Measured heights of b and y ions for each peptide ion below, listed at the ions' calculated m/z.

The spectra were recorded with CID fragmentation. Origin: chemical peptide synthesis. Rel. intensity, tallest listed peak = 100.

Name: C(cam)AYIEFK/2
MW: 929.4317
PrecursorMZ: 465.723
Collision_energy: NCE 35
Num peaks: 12
147.113 3 y1
232.075 25 b2
294.181 54 y2
350.189 6 y5^2
395.138 28 b3
423.224 20 y3
508.222 6 b4
536.308 35 y4
637.265 22 b5
699.371 100 y5
770.408 7 y6
784.333 4 b6

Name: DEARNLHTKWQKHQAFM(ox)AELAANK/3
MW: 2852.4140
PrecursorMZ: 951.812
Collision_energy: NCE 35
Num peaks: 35
332.193 14 y3
403.230 21 y4
516.314 14 y5
645.357 14 y6
673.830 21 y12^2
690.344 29 b11^2
699.342 14 b6
716.394 14 y7
737.877 14 y13^2
754.392 100 b12^2
822.921 29 b13^2
836.401 50 b7
863.429 21 y8
886.951 57 b14^2
894.946 21 y15^2
922.469 57 b15^2
937.449 21 b8
996.003 29 b16^2
1009.517 14 y17^2
1010.498 21 y9
1065.544 43 b9
1069.521 14 b17^2
1081.535 43 y10
1105.040 14 b18^2
1169.561 50 b19^2
1191.610 14 y20^2
1209.593 21 y11
1226.103 50 b20^2
1251.623 14 b10
1261.621 71 b21^2
1297.140 64 b22^2
1346.652 57 y12
1354.161 29 b23^2
1379.682 14 b11
1507.776 36 b12

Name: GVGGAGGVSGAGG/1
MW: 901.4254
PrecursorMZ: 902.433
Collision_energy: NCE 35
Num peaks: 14
348.151 4 y5
399.199 5 b6
447.220 4 y6
456.220 5 b7
504.241 8 y7
555.289 19 b8
561.263 23 y8
632.300 7 y9
642.321 23 b9
689.321 13 y10
699.342 17 b10
746.343 100 y11
770.379 85 b11
827.401 28 b12

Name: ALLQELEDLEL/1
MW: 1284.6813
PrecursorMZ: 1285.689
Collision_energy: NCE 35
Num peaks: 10
555.314 2 b5
668.398 7 b6
731.382 2 y6
797.440 10 b7
860.425 1 y7
912.467 28 b8
988.483 1 y8
1025.551 65 b9
1101.567 1 y9
1154.594 100 b10

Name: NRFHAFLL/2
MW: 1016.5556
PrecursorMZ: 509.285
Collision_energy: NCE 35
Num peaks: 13
245.186 7 y2
271.151 1 b2
313.662 10 b5^2
387.196 56 b6^2
392.254 2 y3
418.220 1 b3
443.738 100 b7^2
463.292 2 y4
555.279 8 b4
626.316 11 b5
747.419 1 y6
773.384 16 b6
886.468 2 b7

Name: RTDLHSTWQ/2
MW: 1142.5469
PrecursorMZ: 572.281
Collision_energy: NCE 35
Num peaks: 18
258.156 2 b2
312.167 9 b5^2
333.156 64 y2
355.683 9 b6^2
373.183 49 b3
406.206 30 b7^2
434.203 9 y3
486.267 34 b4
494.230 4 y8^2
499.246 72 b8^2
521.235 28 y4
623.326 100 b5
658.294 19 y5
710.358 43 b6
771.378 19 y6
811.406 70 b7
886.405 2 y7
997.485 47 b8